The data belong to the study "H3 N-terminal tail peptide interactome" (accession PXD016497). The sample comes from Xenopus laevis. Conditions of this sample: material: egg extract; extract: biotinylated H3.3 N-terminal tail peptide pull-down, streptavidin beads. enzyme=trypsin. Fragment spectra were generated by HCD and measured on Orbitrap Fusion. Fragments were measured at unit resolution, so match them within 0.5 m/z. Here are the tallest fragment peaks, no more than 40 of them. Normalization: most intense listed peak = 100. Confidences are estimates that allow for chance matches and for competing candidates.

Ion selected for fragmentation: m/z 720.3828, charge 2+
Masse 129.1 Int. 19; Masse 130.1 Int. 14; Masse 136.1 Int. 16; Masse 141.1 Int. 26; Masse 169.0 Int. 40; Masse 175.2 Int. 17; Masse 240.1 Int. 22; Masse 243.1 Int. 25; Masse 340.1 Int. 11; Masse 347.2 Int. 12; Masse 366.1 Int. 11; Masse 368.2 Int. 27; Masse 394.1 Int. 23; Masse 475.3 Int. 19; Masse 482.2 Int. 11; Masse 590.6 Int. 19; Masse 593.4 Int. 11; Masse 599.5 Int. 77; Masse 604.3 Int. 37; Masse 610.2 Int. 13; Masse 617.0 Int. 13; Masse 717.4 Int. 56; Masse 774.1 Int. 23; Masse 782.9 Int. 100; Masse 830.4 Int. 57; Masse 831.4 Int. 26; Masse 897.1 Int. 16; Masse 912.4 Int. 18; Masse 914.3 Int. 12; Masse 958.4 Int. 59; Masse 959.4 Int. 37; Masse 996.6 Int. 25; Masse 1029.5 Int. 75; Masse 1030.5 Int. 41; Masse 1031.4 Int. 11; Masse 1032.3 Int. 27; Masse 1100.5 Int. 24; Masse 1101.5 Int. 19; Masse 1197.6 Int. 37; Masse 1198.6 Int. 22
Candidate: AGNPAAQLLEQTAR
Certainty: high, 99%
Modifications: none | Theoretical neutral mass: 1438.7528 Da | Error: -1.2 ppm | Cleavages seen: 11 of 13 | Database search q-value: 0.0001
Fragment ions: 175.2 -> y1, 347.2 -> y3, 475.3 -> y4, 604.3 -> y5, 717.4 -> y6, 830.4 -> y7, 958.4 -> y8, 1029.5 -> y9, 1100.5 -> y10, 1197.6 -> y11, 599.5 -> y11++, 129.1 -> b2, 243.1 -> b3, 340.1 -> b4, 482.2 -> b6, 610.2 -> b7, 394.1 -> b5-NH3, 831.4 -> y7 isotope, 959.4 -> y8 isotope, 1030.5 -> y9 isotope, 1101.5 -> y10 isotope, 1198.6 -> y11 isotope